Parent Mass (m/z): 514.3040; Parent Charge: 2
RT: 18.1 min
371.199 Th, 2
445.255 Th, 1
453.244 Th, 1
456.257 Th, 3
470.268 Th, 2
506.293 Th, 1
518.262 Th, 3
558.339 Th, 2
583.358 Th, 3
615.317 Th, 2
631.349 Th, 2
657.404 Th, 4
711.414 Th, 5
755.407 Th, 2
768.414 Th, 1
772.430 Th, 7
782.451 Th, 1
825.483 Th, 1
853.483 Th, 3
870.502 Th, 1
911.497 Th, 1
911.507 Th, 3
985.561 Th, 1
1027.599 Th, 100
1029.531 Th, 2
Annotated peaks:
| m/z | ion |
|---|---|
| 445.26 | y4 |
| 558.34 | y5 +I |
| 657.40 | y6 +V |
| 772.43 | y7 +D |
| 371.20 | b3 +VRD |
| 470.27 | b4 +V |
| 583.36 | b5 +I |
| 711.41 | b6 +Q |
| 782.45 | b7 +A |
| 853.48 | b8 +A |
| 755.41 | y7-17 |
| 911.51 | y8-17 |
| 456.26 | y8-17^2 |
| 453.24 | b4-17 |
| 1027.60 | p |
Best hit: VRDVIQAAR, probability 99%
Molecular formula: C43H78N16O13; Calculated monoisotopic mass: 1026.5934 Da; Error: +0.0 ppm; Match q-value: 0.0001; Observed mass: 1026.593 Da; Order not fixed by the main ion series: V1-R2

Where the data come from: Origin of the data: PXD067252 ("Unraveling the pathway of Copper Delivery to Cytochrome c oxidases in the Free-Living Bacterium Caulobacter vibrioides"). Sample: Caulobacter vibrioides NA1000. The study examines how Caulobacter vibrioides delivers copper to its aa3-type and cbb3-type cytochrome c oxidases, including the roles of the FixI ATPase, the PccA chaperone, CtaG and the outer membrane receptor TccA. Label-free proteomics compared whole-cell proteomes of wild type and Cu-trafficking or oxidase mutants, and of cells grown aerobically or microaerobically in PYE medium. Sample conditions: strain: NA1000; material: whole cells. Proteins were cut into peptides with trypsin. Source instrument: timsTOF Pro.